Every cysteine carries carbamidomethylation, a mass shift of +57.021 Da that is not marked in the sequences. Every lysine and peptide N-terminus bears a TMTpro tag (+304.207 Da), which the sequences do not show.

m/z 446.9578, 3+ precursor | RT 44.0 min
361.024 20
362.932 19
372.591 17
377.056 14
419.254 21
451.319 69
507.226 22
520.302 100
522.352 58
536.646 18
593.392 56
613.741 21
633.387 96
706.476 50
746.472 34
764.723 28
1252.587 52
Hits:
1. NTLLAAK | weak, 50%
2. NTIIAAK | weak, 50%
Peak assignments for the first candidate:
419.254 b1
451.319 y1
520.302 b2
522.352 y2
593.392 y3
633.387 b3
706.476 y4
746.472 b4

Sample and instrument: The sample was sourced from Homo sapiens. The sample: run type: fraction series; extract: whole proteome (no phospho-enrichment); tmt channels: vehicle (DMSO) or ALK inhibitor (AL1), monoculture or coculture with fibroblasts, 4 replicates each; fraction: 20. The peptides come from proteins digested with trypsin. For these measurements the instrument was Q Exactive.